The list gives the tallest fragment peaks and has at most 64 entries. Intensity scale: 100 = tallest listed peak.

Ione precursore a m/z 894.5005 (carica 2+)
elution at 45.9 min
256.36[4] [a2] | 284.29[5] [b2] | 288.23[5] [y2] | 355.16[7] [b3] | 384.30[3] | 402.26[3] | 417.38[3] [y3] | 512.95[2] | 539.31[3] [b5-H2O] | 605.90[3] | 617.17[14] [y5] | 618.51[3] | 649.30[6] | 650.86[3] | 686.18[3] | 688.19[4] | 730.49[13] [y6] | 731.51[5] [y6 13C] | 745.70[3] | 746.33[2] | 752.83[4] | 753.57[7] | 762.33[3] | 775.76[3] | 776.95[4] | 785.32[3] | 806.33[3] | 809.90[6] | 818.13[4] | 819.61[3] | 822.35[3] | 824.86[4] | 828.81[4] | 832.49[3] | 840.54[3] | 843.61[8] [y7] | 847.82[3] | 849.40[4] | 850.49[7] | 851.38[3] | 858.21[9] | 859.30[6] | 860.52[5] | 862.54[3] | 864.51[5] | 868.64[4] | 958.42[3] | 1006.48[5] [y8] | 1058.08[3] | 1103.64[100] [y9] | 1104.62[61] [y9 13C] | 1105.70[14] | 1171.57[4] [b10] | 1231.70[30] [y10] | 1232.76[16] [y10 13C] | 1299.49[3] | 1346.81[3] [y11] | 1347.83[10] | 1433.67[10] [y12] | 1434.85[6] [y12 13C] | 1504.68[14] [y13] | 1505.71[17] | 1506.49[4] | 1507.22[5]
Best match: [+57.0215]-ILASDKPYILAEELR
Reliability: high, 85%
Formula: C81H134N20O25 | Theoretical neutral mass: 1786.9829 Da | Precursor error: +2.0 ppm | Intensity explained: 61% | Backbone bonds with an ion: 11 of 14 | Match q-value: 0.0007 | Source protein: Alpha-actinin-2 (Actn2, Q9JI91) | Species: Mus musculus | Measured neutral mass: 1786.986 Da

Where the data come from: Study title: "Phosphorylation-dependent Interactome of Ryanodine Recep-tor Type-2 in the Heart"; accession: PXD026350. The analysed material came from Mus musculus. Recorded for this sample: material: heart ventricle lysate; treatment: anti-RyR2 antibody. Enzyme used for proteolysis: trypsin. MS2 spectra: CID, acquired on LTQ Orbitrap Discovery. Fragment tolerance: 0.5 m/z.